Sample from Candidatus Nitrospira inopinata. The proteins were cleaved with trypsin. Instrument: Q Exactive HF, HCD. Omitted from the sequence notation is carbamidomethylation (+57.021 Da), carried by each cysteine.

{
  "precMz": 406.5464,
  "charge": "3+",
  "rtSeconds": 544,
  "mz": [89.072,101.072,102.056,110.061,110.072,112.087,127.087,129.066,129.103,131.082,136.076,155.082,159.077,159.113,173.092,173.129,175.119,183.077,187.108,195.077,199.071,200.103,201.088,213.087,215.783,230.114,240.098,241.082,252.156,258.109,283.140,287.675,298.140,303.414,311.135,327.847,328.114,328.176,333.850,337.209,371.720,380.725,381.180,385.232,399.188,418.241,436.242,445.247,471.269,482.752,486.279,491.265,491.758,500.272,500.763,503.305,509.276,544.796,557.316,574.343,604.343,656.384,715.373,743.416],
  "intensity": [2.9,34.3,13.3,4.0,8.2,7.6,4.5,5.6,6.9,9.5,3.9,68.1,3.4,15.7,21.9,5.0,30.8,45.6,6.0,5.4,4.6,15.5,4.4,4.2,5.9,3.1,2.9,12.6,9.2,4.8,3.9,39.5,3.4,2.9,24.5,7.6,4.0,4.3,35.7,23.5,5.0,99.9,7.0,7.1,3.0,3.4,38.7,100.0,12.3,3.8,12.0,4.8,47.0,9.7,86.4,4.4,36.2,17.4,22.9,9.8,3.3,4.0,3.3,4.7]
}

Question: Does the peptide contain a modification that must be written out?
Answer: None to report.

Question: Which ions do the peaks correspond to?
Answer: 175.12 = y1 | 503.31 = y4 | 252.16 = y4(2+) | 574.34 = y5 | 287.68 = y5(2+) | 337.21 = y6(2+) | 380.73 = y7(2+) | 445.25 = y8(2+) | 509.28 = y9(2+) | 544.80 = y10(2+) | 201.09 = b2 | 385.23 = y3-NH3 | 486.28 = y4-NH3 | 557.32 = y5-NH3 | 656.38 = y6-NH3 | 743.42 = y7-NH3 | 371.72 = y7-H2O(2+) | 436.24 = y8-H2O(2+) | 500.27 = y9-H2O(2+) | 500.76 = y9-NH3(2+) | 183.08 = b2-H2O | 311.14 = b3-H2O | 102.06 = a1 | 173.09 = a2 | 159.11 = internal SV-CO | 187.11 = internal SV | 200.10 = internal AQ | 230.11 = internal QE-CO | 240.10 = internal QE-H2O | 258.11 = internal QE | 101.07 = Imm-Q | 112.09 = Imm-R-NH3

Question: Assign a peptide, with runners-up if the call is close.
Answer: EAQESVATARR (confidence 99%)

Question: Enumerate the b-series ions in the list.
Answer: b2.

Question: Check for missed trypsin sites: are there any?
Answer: 1, C-terminal to R10.